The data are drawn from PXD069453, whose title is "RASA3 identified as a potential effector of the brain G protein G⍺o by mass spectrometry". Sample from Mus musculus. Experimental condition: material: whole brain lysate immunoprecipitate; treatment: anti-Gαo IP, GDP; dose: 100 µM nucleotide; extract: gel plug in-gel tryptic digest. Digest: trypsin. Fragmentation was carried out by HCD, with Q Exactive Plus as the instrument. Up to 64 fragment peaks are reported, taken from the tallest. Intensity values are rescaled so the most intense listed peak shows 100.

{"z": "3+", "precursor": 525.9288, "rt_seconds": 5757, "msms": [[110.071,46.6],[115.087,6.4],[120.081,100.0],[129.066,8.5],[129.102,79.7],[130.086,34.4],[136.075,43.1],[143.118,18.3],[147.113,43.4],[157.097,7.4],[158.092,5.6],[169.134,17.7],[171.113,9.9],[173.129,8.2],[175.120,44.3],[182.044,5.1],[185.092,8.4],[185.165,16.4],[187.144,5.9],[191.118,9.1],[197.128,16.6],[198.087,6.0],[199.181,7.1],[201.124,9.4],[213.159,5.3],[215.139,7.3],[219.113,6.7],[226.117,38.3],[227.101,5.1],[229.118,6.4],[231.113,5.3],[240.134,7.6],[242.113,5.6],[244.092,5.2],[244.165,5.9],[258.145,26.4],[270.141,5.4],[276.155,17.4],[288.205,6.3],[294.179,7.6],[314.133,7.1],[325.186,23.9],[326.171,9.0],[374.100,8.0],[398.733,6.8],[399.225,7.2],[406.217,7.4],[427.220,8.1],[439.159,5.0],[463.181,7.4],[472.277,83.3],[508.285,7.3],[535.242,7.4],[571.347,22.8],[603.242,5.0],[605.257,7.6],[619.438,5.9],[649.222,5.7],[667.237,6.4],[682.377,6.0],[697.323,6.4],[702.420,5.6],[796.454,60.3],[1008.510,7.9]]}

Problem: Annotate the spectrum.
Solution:
m/z 120.081: imm F
m/z 129.102: y1-H2O+
m/z 130.086: y1-NH3+
m/z 143.118: internal GI-CO
m/z 147.113: y1+
m/z 169.134: internal VP-CO
m/z 171.113: internal GI
m/z 191.118: a2+
m/z 197.128: internal VP
m/z 201.124: internal VE-CO
m/z 219.113: b2+
m/z 226.117: internal PQ
m/z 229.118: internal VE
m/z 258.145: y2-H2O+
m/z 276.155: y2+
m/z 325.186: internal PQV
m/z 326.171: internal PVE
m/z 398.733: y7++
m/z 463.181: b4+
m/z 472.277: y4+
m/z 571.347: y5+
m/z 603.242: b6-CH4SO+
m/z 649.222: b6-H2O+
m/z 667.237: b6+
m/z 682.377: y6-NH3+
m/z 796.454: y7+

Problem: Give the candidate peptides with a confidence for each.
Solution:
  FAEDM(+15.99)GIPQVPVEK (0.99)

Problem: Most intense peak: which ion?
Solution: m/z 120.081: imm F, the immonium ion of phenylalanine.